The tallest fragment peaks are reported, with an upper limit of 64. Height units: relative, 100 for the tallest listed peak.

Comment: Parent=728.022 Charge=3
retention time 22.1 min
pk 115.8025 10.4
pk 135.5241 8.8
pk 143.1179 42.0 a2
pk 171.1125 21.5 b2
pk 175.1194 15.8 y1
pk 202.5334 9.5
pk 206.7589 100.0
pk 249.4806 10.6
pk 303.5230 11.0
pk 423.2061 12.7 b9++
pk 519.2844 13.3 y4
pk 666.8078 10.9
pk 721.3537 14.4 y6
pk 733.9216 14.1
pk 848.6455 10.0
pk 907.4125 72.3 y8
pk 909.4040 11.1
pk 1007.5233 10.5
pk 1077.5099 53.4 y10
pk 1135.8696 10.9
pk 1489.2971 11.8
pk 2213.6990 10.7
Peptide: AVM(+15.99)KDGGVAM(+15.99)IGIGESDSEKR (probable, 90%)
Mods: oxidation on M3 and oxidation on M10
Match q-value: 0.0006
Protein: Cell division protein FtsZ 1 (ftsZ1, Q8TZK3)
Neutral mass: 2181.044 Da

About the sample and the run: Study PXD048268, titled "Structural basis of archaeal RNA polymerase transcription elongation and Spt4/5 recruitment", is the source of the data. Sample from Pyrococcus furiosus. Conditions of this sample: strain: HisOnly; material: His-tag affinity eluate from cell lysate; genotype: plasmid expressing 6xHis-tag only; treatment: pulldown bait: His-tag only (control); time: 12 hours growth; medium: half-strength SME with yeast extract, peptone, pyruvate; setting: 95 °C, anaerobic. Proteins were digested with trypsin. Run on Q Exactive HF.